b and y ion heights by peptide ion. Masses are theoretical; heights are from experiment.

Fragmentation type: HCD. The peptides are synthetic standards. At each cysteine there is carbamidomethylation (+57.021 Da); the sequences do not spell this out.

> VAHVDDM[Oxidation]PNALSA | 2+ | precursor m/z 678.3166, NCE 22
177.087 (21) [y2] 290.171 (8) [y3] 308.172 (1) [b3] 361.208 (1) [y4] 407.240 (2) [b4]
498.216 (21) [b9++] 533.735 (100) [b10++] 572.304 (9) [y6] 590.277 (38) [b11++] 633.793 (32) [b12++]
637.294 (2) [b6] 784.329 (14) [b7] 995.425 (4) [b9] 1066.462 (28) [b10] 1179.546 (16) [b11]

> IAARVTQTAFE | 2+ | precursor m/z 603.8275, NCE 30
148.060 (31) [y1] 185.128 (7) [b2] 295.129 (100) [y2] 366.166 (3) [y3] 370.724 (5) [b7++]
421.248 (21) [b8++] 456.767 (7) [b9++] 467.214 (2) [y4] 511.335 (3) [b5] 530.301 (1) [b10++]
612.383 (6) [b6] 740.441 (14) [b7] 841.489 (16) [b8] 912.526 (87) [b9] 1022.527 (3) [y9]
1059.595 (10) [b10] 1093.564 (2) [y10]

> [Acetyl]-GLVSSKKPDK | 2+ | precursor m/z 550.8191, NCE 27
147.113 (19) [y1] 213.123 (51) [b2] 312.192 (34) [b3] 359.193 (35) [y3] 395.227 (14) [y7++]
399.224 (11) [b4] 444.761 (38) [y8++] 477.766 (14) [b9++] 487.287 (25) [y4] 501.303 (11) [y9++]
615.382 (5) [y5] 702.414 (19) [y6] 742.446 (23) [b7] 789.446 (100) [y7] 888.515 (21) [y8]
954.525 (21) [b9]

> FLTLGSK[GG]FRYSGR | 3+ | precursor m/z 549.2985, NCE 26
261.160 (13) [b2] 362.207 (6) [b3] 557.791 (4) [y8++] 586.302 (35) [y9++] 642.844 (22) [y10++]
693.368 (100) [y11++] 749.910 (8) [y12++]

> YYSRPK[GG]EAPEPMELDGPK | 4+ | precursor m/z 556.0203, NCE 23
147.113 (3) [y1] 301.187 (12) [y3] 327.134 (7) [b2] 402.868 (9) [b9+++] 416.214 (9) [y4]
443.721 (100) [y8++] 445.882 (26) [b10+++] 478.233 (21) [b11+++] 521.914 (3) [b12+++] 529.298 (23) [y5]
551.271 (10) [y14+++] 555.272 (20) [b8++] 570.267 (5) [b4] 603.799 (10) [b9++] 632.316 (14) [y16+++]
658.341 (64) [y6] 668.320 (94) [b10++] 686.670 (6) [y17+++] 716.846 (11) [b11++] 782.367 (6) [b12++]
789.381 (27) [y7] 846.888 (3) [b13++] 886.434 (45) [y8] 1109.537 (4) [b8]